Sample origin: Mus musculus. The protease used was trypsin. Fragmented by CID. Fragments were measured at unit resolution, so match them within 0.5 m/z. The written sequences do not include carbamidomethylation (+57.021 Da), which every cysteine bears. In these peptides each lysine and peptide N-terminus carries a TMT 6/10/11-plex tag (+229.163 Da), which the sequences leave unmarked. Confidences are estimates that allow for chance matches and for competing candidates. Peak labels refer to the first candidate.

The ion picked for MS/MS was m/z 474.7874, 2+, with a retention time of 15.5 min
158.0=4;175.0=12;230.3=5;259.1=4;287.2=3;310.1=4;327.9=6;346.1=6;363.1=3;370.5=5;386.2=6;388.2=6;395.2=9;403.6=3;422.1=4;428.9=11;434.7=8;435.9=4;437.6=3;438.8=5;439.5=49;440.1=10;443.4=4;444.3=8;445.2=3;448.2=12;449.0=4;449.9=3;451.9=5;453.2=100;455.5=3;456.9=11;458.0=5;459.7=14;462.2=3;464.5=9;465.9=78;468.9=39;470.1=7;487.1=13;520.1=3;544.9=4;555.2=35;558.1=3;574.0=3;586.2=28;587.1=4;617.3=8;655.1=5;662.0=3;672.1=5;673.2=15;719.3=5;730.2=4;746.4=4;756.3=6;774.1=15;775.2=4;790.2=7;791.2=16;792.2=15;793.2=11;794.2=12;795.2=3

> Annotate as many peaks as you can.
y1 +R (175.0) | y3 +ST (363.1) | y4 +V (462.2) | b3 +GTV (487.1) | b4 +V (586.2) | b5 +S (673.2) | b6 +T (774.1) | y1-NH3 (158.0) | b6-H2O (756.3) | precursor-H2O++ (465.9) | b4 13C (587.1) | b6 13C (775.2)

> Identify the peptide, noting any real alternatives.
- GTVVSTR, probability 95%

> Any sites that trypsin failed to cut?
Missed sites: 0.